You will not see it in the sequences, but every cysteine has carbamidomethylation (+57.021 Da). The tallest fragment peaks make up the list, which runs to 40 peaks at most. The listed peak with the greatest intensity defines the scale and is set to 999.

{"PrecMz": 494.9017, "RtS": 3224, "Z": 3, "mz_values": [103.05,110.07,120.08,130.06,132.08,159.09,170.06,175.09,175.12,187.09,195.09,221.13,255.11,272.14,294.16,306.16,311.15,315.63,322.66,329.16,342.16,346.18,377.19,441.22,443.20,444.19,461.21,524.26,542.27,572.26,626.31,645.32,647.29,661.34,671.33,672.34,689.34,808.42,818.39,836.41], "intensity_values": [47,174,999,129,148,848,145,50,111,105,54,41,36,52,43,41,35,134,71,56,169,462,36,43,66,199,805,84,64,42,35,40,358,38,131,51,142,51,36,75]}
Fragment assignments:
ion	m/z
y1 +R	175.12
y3 +GN	346.18
y4 +N(deam)	461.21
y5 +W	647.29
b3 +FGH	342.16
b4 +V	441.22
b5 +T	542.27
b6 +F	689.34
b7 +F	836.41
y2-17	272.14
y3-17	329.16
y4-18	443.20
y4-17	444.19
y5-17(2+)	315.63
b2-18	187.09
b5-18	524.26
b6-18	671.33
b7-18	818.39
a6	661.34
a7	808.42
int GH	195.09
int GHV	294.16
H immonium	110.07
F immonium	120.08
W immonium	159.09
Best match: FGHVTFFWN(deam)GNR (99%)
Modified residues: deamidation on N9; Error: -0.5 ppm; Share of listed intensity explained: 85%; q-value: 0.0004; Measured neutral mass: 1481.683 Da

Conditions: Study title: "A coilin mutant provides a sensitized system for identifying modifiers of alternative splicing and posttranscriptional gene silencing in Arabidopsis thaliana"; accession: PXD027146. The material is from Arabidopsis thaliana. Immunoprecipitation-mass spectrometry was used to find proteins that interact with coilin in Arabidopsis. Transgenic seedlings expressing epitope-tagged coilin (coilin-FLAG, FLAG-coilin or coilin-mRed) were used as bait, with anti-FLAG or RFP-trap pull-downs. Experimental condition: strain: Col-0; material: seedlings; time: 2 weeks old. The protease used was trypsin. MS instrument: Q Exactive | fragmentation: HCD.